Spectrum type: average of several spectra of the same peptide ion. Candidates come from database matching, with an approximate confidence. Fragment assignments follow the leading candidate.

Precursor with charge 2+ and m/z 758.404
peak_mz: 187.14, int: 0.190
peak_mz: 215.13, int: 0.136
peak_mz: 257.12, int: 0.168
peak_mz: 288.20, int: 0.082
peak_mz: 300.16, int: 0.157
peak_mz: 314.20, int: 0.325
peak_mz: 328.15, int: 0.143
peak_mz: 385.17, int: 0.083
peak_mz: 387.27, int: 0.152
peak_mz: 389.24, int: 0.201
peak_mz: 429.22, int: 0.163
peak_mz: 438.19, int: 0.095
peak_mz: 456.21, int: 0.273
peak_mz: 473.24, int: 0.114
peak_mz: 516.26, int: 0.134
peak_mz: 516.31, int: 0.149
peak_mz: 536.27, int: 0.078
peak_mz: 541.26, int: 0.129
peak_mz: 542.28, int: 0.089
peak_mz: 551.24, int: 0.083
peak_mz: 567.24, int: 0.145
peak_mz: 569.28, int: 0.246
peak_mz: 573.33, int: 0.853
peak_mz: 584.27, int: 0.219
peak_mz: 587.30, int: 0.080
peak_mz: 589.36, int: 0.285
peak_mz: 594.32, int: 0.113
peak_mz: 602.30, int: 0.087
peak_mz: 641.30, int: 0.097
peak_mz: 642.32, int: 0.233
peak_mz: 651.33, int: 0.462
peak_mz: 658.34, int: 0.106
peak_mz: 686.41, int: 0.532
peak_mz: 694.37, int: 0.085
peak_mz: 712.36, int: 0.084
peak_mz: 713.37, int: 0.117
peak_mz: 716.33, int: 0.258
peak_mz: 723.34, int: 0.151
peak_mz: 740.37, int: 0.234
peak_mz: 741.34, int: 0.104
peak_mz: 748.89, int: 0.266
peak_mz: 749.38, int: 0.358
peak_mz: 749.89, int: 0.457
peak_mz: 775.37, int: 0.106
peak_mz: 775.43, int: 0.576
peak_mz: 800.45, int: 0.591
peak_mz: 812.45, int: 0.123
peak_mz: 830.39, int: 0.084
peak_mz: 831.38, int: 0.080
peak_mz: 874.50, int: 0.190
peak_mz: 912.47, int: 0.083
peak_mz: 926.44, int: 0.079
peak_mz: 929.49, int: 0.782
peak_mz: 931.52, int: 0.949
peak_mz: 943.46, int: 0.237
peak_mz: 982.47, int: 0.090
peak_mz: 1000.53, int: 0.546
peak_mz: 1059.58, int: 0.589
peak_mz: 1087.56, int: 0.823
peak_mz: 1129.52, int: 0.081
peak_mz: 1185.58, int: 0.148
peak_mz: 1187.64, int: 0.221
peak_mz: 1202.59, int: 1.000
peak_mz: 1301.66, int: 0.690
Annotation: 288.20 [y2 +LR], 387.27 [y3 +V], 516.31 [y4 +E], 573.33 [y5 +G], 686.41 [y6 +L], 800.45 [y7 +N], 929.49 [y8 +E], 1000.53 [y9 +A], 1087.56 [y10 +S], 1202.59 [y11 +D], 1301.66 [y12 +V], 651.33 [y12++], 215.13 [b2 +TI], 314.20 [b3 +V], 429.22 [b4 +D], 516.26 [b5 +S], 587.30 [b6 +A], 716.33 [b7 +E], 830.39 [b8 +N], 943.46 [b9 +L], 1129.52 [b11 +GE], 912.47 [y8-NH3], 1185.58 [y11-NH3], 642.32 [y12-H2O++], 569.28 [b6-H2O], 926.44 [b9-NH3], 982.47 [b10-H2O], 187.14 [a2], 749.38 [prec-H2O++], 749.89 [prec-NH3++], 831.38 [b8 isotope]
Proposed sequence: TIVDSAENLGEVLR [99%]
Molecular formula: C64H110N18O24
Cleavages seen: 11 of 13
Residues whose order the peaks leave open: T1-I2, L13-R14

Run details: The material is from Zea mays. Method used for fragmentation: CID.